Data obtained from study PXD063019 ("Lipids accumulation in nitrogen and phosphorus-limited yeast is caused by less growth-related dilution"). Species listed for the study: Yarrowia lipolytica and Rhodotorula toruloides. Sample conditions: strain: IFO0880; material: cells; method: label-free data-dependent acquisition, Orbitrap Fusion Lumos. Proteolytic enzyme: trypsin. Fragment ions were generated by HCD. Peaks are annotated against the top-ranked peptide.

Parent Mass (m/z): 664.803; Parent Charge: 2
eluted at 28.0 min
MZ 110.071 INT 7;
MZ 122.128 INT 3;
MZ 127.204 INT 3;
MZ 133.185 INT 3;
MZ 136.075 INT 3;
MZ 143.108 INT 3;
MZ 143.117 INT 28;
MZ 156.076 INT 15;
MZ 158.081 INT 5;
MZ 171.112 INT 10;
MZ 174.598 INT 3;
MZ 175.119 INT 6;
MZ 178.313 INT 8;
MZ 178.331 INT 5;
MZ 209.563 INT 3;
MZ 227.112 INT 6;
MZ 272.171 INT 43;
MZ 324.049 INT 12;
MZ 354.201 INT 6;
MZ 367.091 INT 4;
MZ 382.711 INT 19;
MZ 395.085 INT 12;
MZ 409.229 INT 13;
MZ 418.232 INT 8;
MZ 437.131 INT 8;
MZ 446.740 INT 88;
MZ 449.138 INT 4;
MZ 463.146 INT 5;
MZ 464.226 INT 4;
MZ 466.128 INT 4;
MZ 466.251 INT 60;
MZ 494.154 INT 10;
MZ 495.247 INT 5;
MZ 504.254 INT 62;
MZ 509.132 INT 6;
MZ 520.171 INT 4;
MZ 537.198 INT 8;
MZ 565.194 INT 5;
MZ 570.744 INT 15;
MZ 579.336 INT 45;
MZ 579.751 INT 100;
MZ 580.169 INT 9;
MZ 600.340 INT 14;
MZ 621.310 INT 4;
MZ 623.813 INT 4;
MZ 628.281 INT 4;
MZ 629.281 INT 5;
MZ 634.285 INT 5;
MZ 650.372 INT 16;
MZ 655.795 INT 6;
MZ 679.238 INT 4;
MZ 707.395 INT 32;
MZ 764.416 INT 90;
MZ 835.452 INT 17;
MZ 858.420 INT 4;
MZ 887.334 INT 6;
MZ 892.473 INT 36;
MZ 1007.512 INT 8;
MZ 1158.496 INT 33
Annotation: {"imm H": 110.071, "a(2)": 143.117, "b(2)": 171.112, "y(1)": 175.119, "y(2)": 272.171, "int(C[Trioxidation]DG)": 324.049, "y(7)++": 354.201, "y(8)++": 382.711, "int(C[Trioxidation]DGA)": 395.085, "y(3)": 409.229, "y(9)++": 418.232, "b(4)": 437.131, "y(10)++": 446.740, "y(4)": 466.251, "b(5)": 494.154, "y(11)-H2O++": 495.247, "y(11)++": 504.254, "a(6)": 537.198, "b(6)": 565.194, "y(12)-H2O++": 570.744, "y(5)": 579.336, "y(12)++": 579.751, "y(13)++": 629.281, "y(6)": 650.372, "parent-H2O++": 655.795, "b(8)": 679.238, "y(7)": 707.395, "y(8)": 764.416, "y(9)": 835.452, "y(10)": 892.473, "y(12)": 1158.496}
Leading candidate: AVC[Trioxidation]DGAGGALGHPR (prob. 0.90)
Modifications: trioxidation on C3
Molecular formula: C52H85N19O20S
Matched intensity: 85%
Bonds covered: 13 of 13
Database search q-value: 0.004